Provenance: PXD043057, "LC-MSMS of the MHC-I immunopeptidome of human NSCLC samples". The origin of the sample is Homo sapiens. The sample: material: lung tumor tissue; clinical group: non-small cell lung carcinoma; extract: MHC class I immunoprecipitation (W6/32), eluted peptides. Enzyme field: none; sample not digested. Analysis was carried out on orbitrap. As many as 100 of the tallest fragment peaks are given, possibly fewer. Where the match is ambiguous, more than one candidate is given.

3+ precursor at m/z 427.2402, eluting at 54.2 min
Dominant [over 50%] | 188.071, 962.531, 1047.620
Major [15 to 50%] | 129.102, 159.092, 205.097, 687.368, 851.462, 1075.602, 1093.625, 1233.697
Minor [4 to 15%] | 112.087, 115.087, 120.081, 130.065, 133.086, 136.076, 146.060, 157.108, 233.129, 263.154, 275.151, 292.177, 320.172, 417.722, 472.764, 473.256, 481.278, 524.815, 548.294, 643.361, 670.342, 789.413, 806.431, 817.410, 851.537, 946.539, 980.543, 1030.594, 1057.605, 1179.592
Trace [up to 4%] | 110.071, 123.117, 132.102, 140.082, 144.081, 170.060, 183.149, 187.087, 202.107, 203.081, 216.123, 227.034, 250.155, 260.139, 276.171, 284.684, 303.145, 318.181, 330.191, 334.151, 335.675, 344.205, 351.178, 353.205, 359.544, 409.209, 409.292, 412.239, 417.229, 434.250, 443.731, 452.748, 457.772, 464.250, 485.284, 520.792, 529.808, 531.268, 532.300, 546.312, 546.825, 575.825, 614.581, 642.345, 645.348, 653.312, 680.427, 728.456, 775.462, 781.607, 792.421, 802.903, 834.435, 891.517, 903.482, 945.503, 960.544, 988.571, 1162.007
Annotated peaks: 205.10 = y1+; 318.18 = y2+; 960.54 = y7+; 320.17 = b2+; 417.23 = b3+; 531.27 = b4+; 687.37 = b5+; 834.44 = b6+; 417.72 = b6++; 962.53 = b7+; 187.09 = y1-H2O+; 303.15 = b2-NH3+; 670.34 = b5-NH3+; 335.68 = b5-NH3++; 817.41 = b6-NH3+; 409.21 = b6-NH3++; 945.50 = b7-NH3+; 472.76 = b7-H2O++; 473.26 = b7-NH3++; 1057.61 = b8-H2O+; 292.18 = a2+; 546.31 = NRFK internal; 112.09 = immonium R-NH3; 120.08 = immonium F; 136.08 = immonium Y; 159.09 = immonium W
Peptide candidates: {"RYPNRFKLW": "99%"}
Mods: none; Molecular formula: C62H90N18O12; Backbone bonds with an ion: 7 of 8; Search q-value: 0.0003; From protein: NADH-cytochrome b5 reductase 1 (CYB5R1, Q9UHQ9); Taxon: Homo sapiens; Stretches of unproven order: R1-Y2